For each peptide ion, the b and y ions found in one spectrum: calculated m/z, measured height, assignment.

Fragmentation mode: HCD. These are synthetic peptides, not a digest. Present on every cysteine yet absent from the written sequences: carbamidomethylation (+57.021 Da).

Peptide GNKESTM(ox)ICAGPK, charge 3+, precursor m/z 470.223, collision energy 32
147.113 11 y1
172.072 7 b2
244.166 29 y2
266.631 3 y5++
300.167 3 b3
301.187 36 y3
323.173 4 y6++
372.224 37 y4
382.666 2 b7++
396.691 5 y7++
429.209 10 b4
447.215 2 y8++
516.241 6 b5
519.223 2 b9++
532.255 100 y5
583.252 2 b11++
617.289 11 b6
619.299 13 y11++
645.339 94 y6
764.324 8 b7
792.374 11 y7
980.454 3 y9
1109.497 2 y10

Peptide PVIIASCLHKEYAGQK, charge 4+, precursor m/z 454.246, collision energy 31
147.113 26 y1
197.128 65 b2
275.171 6 y2
310.213 51 b3
332.193 26 y3
403.230 19 y4
411.873 2 y10+++
412.219 3 y7++
416.897 2 b11+++
423.297 25 b4
480.749 38 y8++
494.334 9 b5
537.291 25 y9++
566.293 19 y5
617.306 23 y10++
624.842 8 b11++
660.822 57 y11++
695.336 24 y6
696.340 100 y12++
752.882 55 y13++
809.424 4 y14++
823.431 30 y7
960.490 24 y8

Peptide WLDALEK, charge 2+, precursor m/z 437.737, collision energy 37
147.113 100 y1
276.155 58 y2
389.239 36 y3
415.198 5 b3
460.277 55 y4
486.235 3 b4
575.304 51 y5
599.319 4 b5
688.388 40 y6

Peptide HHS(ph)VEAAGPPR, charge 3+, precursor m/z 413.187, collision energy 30
175.119 15 y1
185.116 18 y3++
271.100 4 b4++
272.172 22 y2
275.125 29 b2
335.621 28 b5++
369.224 32 y3
371.139 15 b6++
426.246 100 y4
442.123 6 b3
497.283 66 y5
568.320 38 y6
670.234 17 b5
697.363 6 y7
741.272 13 b6

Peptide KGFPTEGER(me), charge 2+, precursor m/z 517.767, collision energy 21
186.124 4 b2
189.135 9 y1
333.192 41 b3
351.674 6 y6++
375.199 6 y3
425.209 21 y7++
702.342 100 y6
846.399 13 b8
849.410 16 y7
906.432 97 y8